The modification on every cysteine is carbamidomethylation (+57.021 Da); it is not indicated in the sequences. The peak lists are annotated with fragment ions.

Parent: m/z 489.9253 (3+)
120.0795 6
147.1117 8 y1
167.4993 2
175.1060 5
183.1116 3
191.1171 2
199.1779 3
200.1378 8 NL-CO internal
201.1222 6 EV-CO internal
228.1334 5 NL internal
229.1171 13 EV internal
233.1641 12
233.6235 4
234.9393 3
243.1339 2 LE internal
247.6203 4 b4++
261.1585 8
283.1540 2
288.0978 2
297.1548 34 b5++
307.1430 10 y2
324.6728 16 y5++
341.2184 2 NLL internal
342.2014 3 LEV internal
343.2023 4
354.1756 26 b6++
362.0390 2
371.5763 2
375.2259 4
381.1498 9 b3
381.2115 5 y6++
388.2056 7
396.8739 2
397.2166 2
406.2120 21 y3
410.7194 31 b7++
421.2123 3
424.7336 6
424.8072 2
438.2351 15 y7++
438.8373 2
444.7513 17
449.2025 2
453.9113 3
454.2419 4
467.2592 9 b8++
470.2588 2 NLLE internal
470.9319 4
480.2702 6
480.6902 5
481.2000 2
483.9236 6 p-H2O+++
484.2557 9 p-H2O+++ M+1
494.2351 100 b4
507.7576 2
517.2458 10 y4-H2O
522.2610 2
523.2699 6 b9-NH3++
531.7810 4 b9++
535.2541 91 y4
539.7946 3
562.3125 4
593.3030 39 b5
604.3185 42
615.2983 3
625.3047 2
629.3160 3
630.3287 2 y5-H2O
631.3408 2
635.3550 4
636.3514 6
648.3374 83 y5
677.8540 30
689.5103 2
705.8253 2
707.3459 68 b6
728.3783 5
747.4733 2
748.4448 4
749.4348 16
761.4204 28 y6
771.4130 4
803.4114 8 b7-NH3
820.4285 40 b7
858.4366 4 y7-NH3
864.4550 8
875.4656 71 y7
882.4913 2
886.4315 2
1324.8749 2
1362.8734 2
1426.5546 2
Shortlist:
1) HENLVNLLEVCK: very high
Mods: only the fixed ones
Error: -0.7 ppm
Share of listed intensity explained: 73%
Bonds covered: 9 of 11
Observed mass: 1466.754 Da

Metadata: Sample details: run type: standard. Fragmentation type: HCD. No biological sample was used; the peptides were synthesised.